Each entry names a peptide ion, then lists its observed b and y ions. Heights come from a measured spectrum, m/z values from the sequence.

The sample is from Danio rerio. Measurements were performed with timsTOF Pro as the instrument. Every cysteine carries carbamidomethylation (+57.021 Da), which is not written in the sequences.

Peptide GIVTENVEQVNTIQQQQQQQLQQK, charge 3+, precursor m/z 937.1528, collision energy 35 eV
270.181   0.61 b3,
403.230   0.89 y3,
450.749   0.88 y7++,
500.271   0.38 b5,
514.778   0.66 y8++,
516.314   1.00 y4,
578.807   0.89 y9++,
614.314   0.38 b6,
642.836   0.80 y10++,
644.373   0.52 y5,
706.866   0.39 y11++,
713.383   0.54 b7,
772.431   0.18 y6,
813.932   0.93 y13++,
842.425   0.91 b8,
870.953   0.70 y14++,
900.490   0.36 y7,
920.487   0.61 y15++,
970.484   0.21 b9,
984.516   0.98 y16++,
1049.038   0.23 y17++,
1069.552   0.20 b10,
1155.594   0.23 y19++,
1183.595   0.20 b11

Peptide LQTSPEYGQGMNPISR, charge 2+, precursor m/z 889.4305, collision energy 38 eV
242.150   0.94 b2,
262.151   0.40 y2,
343.198   0.56 b3,
375.235   0.22 y3,
430.230   1.00 b4,
472.288   0.36 y4,
586.331   0.29 y5,
656.325   0.48 b6,
717.371   0.47 y6,
774.393   0.44 y7,
819.388   0.53 b7,
876.410   0.33 b8,
902.451   0.30 y8,
959.473   0.10 y9,
1004.468   0.13 b9,
1122.536   0.10 y10,
1306.573   0.15 b12,
1348.631   0.14 y12,
1435.663   0.10 y13

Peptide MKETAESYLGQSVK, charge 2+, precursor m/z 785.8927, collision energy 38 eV
246.181   0.11 y2,
260.143   0.07 b2,
333.213   0.20 y3,
389.185   1.00 b3,
461.272   0.37 y4,
490.233   0.19 b4,
518.293   0.72 y5,
561.270   0.22 b5,
631.377   0.43 y6,
690.313   0.17 b6,
777.345   0.12 b7,
794.441   0.16 y7,
881.473   0.36 y8,
940.408   0.12 b8,
1010.515   0.61 y9,
1053.492   0.06 b9,
1081.552   0.46 y10,
1182.600   0.04 y11,
1238.572   0.06 b11,
1311.643   0.04 y12,
1325.604   0.06 b12,
1439.738   0.05 y13

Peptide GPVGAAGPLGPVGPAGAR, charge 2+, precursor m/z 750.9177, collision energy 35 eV
246.156   0.10 y2,
254.150   0.41 b3,
311.171   0.46 b4,
382.208   0.51 b5,
453.246   0.52 b6,
471.267   0.70 y5,
510.267   0.51 b7,
528.289   1.00 y6,
607.320   0.08 b8,
627.357   0.07 y7,
720.404   0.44 b9,
724.410   0.74 y8,
777.425   0.44 b10,
781.432   0.71 y9,
874.478   0.19 b11,
894.516   0.20 y10,
973.547   0.42 b12,
991.568   0.62 y11,
1030.568   0.08 b13,
1048.590   0.66 y12,
1119.627   0.70 y13,
1190.664   0.08 y14,
1247.686   0.12 y15,
1346.754   0.08 y16

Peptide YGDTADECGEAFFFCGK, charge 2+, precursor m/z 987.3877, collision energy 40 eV
336.119   0.71 b3,
364.165   0.69 y3,
437.167   0.63 b4,
508.204   0.66 b5,
511.233   0.86 y4,
623.231   0.63 b6,
658.302   0.89 y5,
752.273   0.13 b7,
805.370   1.00 y6,
876.407   0.66 y7,
912.304   0.77 b8,
969.325   0.34 b9,
1005.450   0.34 y8,
1062.471   0.54 y9,
1098.368   0.26 b10,
1169.405   0.16 b11,
1222.502   0.36 y10,
1316.474   0.14 b12,
1351.545   0.13 y11,
1537.609   0.13 y13

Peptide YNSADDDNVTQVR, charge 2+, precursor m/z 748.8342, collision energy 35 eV
274.187   0.19 y2,
278.114   0.45 b2,
365.146   0.32 b3,
402.246   0.34 y3,
436.183   0.12 b4,
503.294   1.00 y4,
551.210   0.10 b5,
602.362   0.21 y5,
666.237   0.12 b6,
716.405   0.16 y6,
781.263   0.05 b7,
831.432   0.17 y7,
895.306   0.04 b8,
946.459   0.20 y8,
994.375   0.02 b9,
1061.486   0.26 y9,
1132.523   0.11 y10,
1219.555   0.07 y11,
1322.550   0.02 b12,
1333.598   0.02 y12

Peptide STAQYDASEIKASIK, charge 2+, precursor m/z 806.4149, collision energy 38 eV
347.229   0.60 y3,
388.183   0.60 b4,
418.266   0.43 y4,
546.361   1.00 y5,
551.246   0.40 b5,
659.445   0.23 y6,
666.273   0.25 b6,
737.310   0.74 b7,
788.488   0.34 y7,
875.520   0.86 y8,
946.557   0.61 y9,
953.385   0.70 b9,
1061.584   0.12 y10,
1194.564   0.40 b11,
1224.647   0.14 y11

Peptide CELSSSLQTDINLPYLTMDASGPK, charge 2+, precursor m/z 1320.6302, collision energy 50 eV
244.166   0.94 y2,
301.187   0.37 y3,
388.219   0.42 y4,
403.165   0.59 b3,
459.256   0.17 y5,
490.197   0.68 b4,
574.283   0.35 y6,
577.229   0.55 b5,
664.261   0.28 b6,
705.324   0.42 y7,
777.345   0.77 b7,
806.371   0.80 y8,
905.403   0.49 b8,
919.455   0.46 y9,
1006.451   0.66 b9,
1121.478   0.13 b10,
1179.571   1.00 y11,
1234.562   0.14 b11,
1292.656   0.13 y12,
1406.698   0.32 y13,
1461.689   0.17 b13,
1519.782   0.59 y14,
1634.809   0.13 y15

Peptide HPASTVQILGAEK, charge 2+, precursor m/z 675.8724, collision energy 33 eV
235.119   0.32 b2,
276.155   0.56 y2,
347.193   0.78 y3,
393.188   0.78 b4,
404.214   0.78 y4,
517.298   1.00 y5,
593.304   0.86 b6,
721.363   0.21 b7,
758.441   0.33 y7,
834.447   0.41 b8,
947.531   0.33 b9,
1045.589   0.16 y10,
1116.626   0.35 y11,
1213.679   0.17 y12

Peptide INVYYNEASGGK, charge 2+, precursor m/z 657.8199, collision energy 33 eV
204.134   0.03 y2,
228.134   0.34 b2,
261.156   0.11 y3,
327.203   0.39 b3,
348.188   0.25 y4,
419.225   0.37 y5,
490.266   0.07 b4,
548.267   0.17 y6,
653.329   0.06 b5,
662.310   0.58 y7,
767.372   0.03 b6,
825.374   1.00 y8,
896.415   0.01 b7,
967.452   0.02 b8,
988.437   0.50 y9,
1054.484   0.07 b9,
1087.505   0.14 y10,
1201.548   0.07 y11